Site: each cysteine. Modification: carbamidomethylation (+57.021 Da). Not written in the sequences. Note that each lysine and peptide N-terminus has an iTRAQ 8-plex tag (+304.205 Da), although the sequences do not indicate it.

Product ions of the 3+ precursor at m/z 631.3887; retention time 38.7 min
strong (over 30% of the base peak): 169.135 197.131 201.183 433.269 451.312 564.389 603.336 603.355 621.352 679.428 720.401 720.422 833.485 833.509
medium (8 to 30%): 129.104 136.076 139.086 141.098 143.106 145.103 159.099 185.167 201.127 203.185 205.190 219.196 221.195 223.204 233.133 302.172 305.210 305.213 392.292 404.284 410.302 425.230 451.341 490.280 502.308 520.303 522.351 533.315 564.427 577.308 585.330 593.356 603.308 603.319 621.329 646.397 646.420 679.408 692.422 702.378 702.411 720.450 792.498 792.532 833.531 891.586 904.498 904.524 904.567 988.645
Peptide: QSTVLAPVIDLK
Est. probability: 0.99
Other possibilities: none
Theoretical neutral mass: 1891.1604 Da | Precursor mass error: -8.5 ppm | Explained intensity: 37% | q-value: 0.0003 | From protein: Splicing factor 45 (RBM17, A0ABI7YMC9) | Organism: Felis catus | Measured neutral mass: 1891.144 Da | Order not shown by the fragments: D10-L11
Explained peaks: 305.213 = intact tag; 433.269 = b1; 451.312 = y1; 520.303 = b2; 593.356 = a3; 603.336 = b3-H2O; 621.352 = b3; 679.428 = y3; 692.422 = a4; 702.411 = b4-H2O; 720.422 = b4; 792.498 = y4; 833.509 = b5; 891.586 = y5; 904.524 = b6; 988.645 = y6

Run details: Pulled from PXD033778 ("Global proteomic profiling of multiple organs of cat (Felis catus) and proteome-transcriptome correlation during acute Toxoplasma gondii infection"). Sample origin: Felis catus. Sample details: time: 7 days post-infection. Proteins were cut into peptides with trypsin. Note that the instrument was TripleTOF 5600.